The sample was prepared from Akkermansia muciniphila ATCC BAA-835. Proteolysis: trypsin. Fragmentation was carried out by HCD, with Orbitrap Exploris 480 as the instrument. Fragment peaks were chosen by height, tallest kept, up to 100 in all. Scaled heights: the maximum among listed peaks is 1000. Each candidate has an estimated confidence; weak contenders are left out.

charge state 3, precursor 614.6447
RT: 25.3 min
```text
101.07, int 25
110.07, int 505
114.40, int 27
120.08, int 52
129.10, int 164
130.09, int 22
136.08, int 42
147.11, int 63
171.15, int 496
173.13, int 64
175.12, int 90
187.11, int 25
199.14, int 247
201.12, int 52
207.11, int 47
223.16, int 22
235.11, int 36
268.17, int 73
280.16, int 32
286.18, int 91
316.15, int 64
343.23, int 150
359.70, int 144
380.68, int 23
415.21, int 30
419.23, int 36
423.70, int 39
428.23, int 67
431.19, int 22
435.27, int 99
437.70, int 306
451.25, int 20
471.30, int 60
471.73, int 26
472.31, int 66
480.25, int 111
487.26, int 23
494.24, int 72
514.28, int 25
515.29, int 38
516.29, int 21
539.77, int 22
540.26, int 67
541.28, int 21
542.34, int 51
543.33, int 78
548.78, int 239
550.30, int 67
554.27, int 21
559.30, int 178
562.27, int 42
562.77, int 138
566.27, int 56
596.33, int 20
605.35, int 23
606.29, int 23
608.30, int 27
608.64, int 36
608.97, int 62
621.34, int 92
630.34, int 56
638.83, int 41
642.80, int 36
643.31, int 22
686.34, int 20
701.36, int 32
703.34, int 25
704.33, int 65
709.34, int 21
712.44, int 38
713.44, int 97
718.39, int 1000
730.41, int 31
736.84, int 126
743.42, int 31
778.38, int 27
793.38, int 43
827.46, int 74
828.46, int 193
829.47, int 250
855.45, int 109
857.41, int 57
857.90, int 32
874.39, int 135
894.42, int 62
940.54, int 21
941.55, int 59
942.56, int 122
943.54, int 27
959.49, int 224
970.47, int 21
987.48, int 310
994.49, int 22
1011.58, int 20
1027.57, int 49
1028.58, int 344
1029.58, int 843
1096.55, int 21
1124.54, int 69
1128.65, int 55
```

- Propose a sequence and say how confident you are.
  1) FFRDHGNIHPADFLR	firm, 99%

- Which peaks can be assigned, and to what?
  - imm. H, 110.07
- imm. F, 120.08
- y1, 175.12
- y6++, 359.70
- b6++, 380.68
- y7-H2O++, 419.23
- y7++, 428.23
- internal PADF, 431.19
- y3, 435.27
- b7++, 437.70
- b3, 451.25
- b8++, 494.24
- y4, 550.30
- b9-NH3++, 554.27
- b9++, 562.77
- b4, 566.27
- precursor-H2O+++, 608.64
- precursor-NH3+++, 608.97
- y5, 621.34
- y11++, 638.83
- y6-NH3, 701.36
- b5, 703.34
- b12++, 704.33
- y6, 718.39
- y7, 855.45
- b7, 874.39
- a8, 959.49
- b8, 987.48
- a9, 1096.55
- b9, 1124.54

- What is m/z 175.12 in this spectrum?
  m/z 175.12, ion y1, the last residue (R), charge 1+.

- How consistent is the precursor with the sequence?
  We calculate m/z 614.6447, so the error is +0.1 ppm.

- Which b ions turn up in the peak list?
  b3, b4, b5, b6, b7, b8, b9 and b12.